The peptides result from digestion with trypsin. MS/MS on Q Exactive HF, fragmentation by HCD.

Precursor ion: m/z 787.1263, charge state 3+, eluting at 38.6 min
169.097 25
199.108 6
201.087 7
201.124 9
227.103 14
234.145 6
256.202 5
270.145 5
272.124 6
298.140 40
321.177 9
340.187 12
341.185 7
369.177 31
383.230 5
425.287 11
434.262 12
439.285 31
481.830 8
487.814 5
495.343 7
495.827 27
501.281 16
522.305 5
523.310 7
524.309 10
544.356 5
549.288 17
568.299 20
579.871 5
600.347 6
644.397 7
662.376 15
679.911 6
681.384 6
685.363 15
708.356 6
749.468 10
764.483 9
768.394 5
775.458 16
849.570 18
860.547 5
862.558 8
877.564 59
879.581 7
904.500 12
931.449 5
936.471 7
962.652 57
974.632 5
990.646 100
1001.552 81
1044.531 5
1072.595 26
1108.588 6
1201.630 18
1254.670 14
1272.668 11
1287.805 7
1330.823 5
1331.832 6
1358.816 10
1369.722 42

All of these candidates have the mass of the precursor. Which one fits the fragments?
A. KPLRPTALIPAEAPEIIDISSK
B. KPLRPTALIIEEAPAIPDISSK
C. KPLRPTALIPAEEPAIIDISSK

A fits best.

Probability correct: 99%
Peak labels:
  169.097 int. PA
  199.108 int. PT
  201.087 int. AE
  201.124 int. IS
  227.103 int. PE
  234.145 y2
  270.145 int. PTA
  272.124 int. AEA
  298.140 int. PAE
  321.177 y3
  340.187 int. PEI
  369.177 int. PAEA
  383.230 int. PTAL
  434.262 y4
  439.285 b8++
  495.343 b4
  495.827 b9++
  501.281 y9++
  544.356 b10++
  549.288 y5
  568.299 int. PEIID
  579.871 b11++
  644.397 b12++
  662.376 y6
  679.911 b13++
  681.384 int. PEIIDI
  685.363 y13++
  764.483 b7
  775.458 y7
  849.570 a8
  877.564 b8
  904.500 y8
  962.652 a9
  990.646 b9
  1001.552 y9
  1072.595 y10
  1201.630 y11
  1254.670 y12-H2O
  1272.668 y12
  1330.823 a13
  1331.832 a13 M+1
  1358.816 b13
  1369.722 y13